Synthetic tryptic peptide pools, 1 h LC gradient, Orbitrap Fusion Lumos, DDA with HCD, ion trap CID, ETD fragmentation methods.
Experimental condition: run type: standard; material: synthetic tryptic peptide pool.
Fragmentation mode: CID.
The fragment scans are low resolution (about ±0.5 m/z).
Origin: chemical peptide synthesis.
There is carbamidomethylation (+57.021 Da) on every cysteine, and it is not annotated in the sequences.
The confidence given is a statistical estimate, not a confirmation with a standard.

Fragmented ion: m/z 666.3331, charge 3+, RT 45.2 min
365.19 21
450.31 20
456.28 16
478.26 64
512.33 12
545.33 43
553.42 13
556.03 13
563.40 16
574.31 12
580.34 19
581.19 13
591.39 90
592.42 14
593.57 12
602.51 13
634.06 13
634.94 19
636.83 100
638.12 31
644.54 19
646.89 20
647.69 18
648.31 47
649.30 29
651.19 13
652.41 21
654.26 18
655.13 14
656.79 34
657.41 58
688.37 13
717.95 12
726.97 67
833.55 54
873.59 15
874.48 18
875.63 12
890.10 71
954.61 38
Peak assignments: y5 at 545.33, y7^2+ at 365.19, b11^2+ at 634.94, b13^2+ at 726.97, b15^2+ at 833.55, b16^2+ at 890.10, b17^2+ at 954.61, b17^3+ at 636.83, b13-18^2+ at 717.95
Leading candidate: SELEHSVDLEEALGRLEA, probability 75%; alternatively none of these, probability 25%